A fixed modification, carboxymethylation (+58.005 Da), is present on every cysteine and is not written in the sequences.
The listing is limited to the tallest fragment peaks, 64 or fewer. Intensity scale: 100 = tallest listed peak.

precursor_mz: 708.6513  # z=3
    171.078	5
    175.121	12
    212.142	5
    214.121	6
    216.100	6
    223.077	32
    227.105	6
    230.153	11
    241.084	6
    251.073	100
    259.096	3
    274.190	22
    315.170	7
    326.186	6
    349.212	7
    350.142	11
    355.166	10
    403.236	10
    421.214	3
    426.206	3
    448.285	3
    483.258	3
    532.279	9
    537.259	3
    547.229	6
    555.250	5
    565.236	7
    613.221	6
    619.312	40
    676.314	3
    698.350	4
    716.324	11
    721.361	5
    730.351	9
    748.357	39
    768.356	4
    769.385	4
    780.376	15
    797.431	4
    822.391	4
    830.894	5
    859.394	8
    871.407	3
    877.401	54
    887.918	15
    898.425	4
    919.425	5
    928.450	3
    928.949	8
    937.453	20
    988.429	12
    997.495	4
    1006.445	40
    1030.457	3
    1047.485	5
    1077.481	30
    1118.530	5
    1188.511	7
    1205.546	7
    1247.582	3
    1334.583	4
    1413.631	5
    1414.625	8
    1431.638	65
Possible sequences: {"SM(diox)VNTKPEQAEEESEEVR": "85%", "something else": "15%"}
Molecular formula: C84H138N24O38S | Calculated monoisotopic mass: 2122.9325 Da | Bond coverage: 16 of 17 | Taxon: Sus scrofa | Residues whose order the peaks leave open: S1-M2
Peak annotations: 175.12 is y1, 212.14 is internal TK-18, 214.12 is internal VN, 216.10 is internal NT, 223.08 is a2, 227.11 is internal PE, 230.15 is internal TK, 241.08 is internal EE-18, 251.07 is b2, 259.10 is internal EE, 274.19 is y2, 315.17 is internal VNT, 350.14 is b3, 355.17 is internal PEQ, 403.24 is y3, 426.21 is internal PEQA, 483.26 is internal KPEQ, 532.28 is y4, 547.23 is b5-18, 555.25 is internal PEQAE, 565.24 is b5, 619.31 is y5, 716.32 is y12^2, 730.35 is y6-18, 748.36 is y6, 780.38 is y13^2, 822.39 is y14-17^2, 830.89 is y14^2, 859.39 is y7-18, 877.40 is y7, 887.92 is y15^2, 919.43 is b8, 928.45 is y16-18^2, 928.95 is y16-17^2, 937.45 is y16^2, 988.43 is y8-18, 1006.45 is y8, 1030.46 is b9-17, 1047.49 is b9, 1077.48 is y9, 1118.53 is b10, 1188.51 is y10-17, 1205.55 is y10, 1247.58 is b11, 1334.58 is y11, 1413.63 is y12-18, 1414.63 is y12-17, 1431.64 is y12

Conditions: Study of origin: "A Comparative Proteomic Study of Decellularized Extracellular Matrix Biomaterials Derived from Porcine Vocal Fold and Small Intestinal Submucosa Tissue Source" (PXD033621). organism=Sus scrofa. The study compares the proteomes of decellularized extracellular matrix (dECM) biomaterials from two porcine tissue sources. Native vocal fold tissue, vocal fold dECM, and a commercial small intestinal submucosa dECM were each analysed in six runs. The sample: material: small intestinal submucosa; treatment: decellularized (commercial). The digest was prepared with trypsin. Instrument: Orbitrap Fusion.